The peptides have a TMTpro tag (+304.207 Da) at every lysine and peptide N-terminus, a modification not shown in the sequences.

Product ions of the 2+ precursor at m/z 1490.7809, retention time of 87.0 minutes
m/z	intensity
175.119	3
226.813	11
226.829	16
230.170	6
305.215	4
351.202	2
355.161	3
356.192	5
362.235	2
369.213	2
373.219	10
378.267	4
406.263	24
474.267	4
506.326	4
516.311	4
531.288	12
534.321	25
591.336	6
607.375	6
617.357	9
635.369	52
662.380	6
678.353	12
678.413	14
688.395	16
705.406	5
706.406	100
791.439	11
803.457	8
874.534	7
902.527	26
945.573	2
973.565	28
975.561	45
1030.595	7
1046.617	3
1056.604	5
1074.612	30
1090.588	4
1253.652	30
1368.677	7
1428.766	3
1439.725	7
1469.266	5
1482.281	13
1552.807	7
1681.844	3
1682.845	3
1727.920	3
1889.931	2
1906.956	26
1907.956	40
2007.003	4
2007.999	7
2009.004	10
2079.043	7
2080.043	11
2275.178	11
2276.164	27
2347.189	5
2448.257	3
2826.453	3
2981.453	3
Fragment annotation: 175.119 [y1] | 373.219 [y3] | 474.267 [y4] | 531.288 [y5] | 678.353 [y6] | 791.439 [y7] | 975.561 [y9] | 1090.588 [y10] | 1253.652 [y11] | 1368.677 [y12] | 1439.725 [y13] | 1552.807 [y14] | 1681.844 [y15] | 1906.956 [y17] | 2007.999 [y18] | 2079.043 [y19] | 2275.178 [y21] | 406.263 [b1] | 534.321 [b2] | 635.369 [b3] | 706.406 [b4] | 803.457 [b5] | 902.527 [b6] | 973.565 [b7] | 1074.612 [b8] | 1428.766 [b11] | 1727.920 [b14] | 356.192 [y3-NH3] | 1889.931 [y17-NH3] | 516.311 [b2-H2O] | 617.357 [b3-H2O] | 688.395 [b4-H2O] | 1056.604 [b8-H2O] | 378.267 [a1] | 506.326 [a2] | 607.375 [a3] | 678.413 [a4] | 874.534 [a6] | 945.573 [a7] | 1046.617 [a8] | 1482.281 [precursor-NH3++] | 355.161 [int PQE] | 369.213 [int TAPV] | 305.215 [intact tag] | 1682.845 [y15 isotope] | 1907.956 [y17 isotope] | 2009.004 [y18 isotope] | 2080.043 [y19 isotope] | 2276.164 [y21 isotope]
What it could be:
#1 TQTAPVATPQELADYDAIIFGTPTR | 99%
Mods: only the fixed ones; Theoretical neutral mass: 2979.5514 Da; Error: -1.4 ppm; Explained intensity: 89%; Bonds covered: 21 of 24; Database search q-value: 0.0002; Precursor neutral mass: 2979.547 Da; Order not shown by the fragments: P9-Q10, A17-I18, P23-T24

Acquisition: Proteolytic enzyme: trypsin. The data come from Orbitrap Fusion Lumos.